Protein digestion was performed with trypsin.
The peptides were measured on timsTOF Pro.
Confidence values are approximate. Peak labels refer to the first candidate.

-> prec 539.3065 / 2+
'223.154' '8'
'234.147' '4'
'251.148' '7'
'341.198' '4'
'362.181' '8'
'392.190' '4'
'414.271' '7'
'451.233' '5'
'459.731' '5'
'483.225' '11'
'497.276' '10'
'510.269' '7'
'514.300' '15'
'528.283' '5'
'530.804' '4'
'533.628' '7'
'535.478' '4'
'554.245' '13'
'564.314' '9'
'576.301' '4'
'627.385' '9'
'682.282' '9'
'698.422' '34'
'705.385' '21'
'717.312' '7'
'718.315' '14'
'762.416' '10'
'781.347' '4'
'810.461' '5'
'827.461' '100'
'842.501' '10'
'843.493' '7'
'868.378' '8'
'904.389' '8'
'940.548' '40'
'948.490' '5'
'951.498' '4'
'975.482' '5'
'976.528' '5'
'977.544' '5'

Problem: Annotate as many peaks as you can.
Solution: a2 at 223.15, b2 at 251.15, y6-NH3²⁺ at 341.20, b3-H2O at 362.18, b4 at 451.23, y4-NH3 at 497.28, y4 at 514.30, b5 at 564.31, y5 at 627.39, y6 at 698.42, y7 at 827.46, y8 at 940.55

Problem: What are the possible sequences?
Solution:
1. HIEALPLER 99%

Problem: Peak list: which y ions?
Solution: y4, y5, y6, y7 and y8.

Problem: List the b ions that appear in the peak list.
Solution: b2, b4 and b5.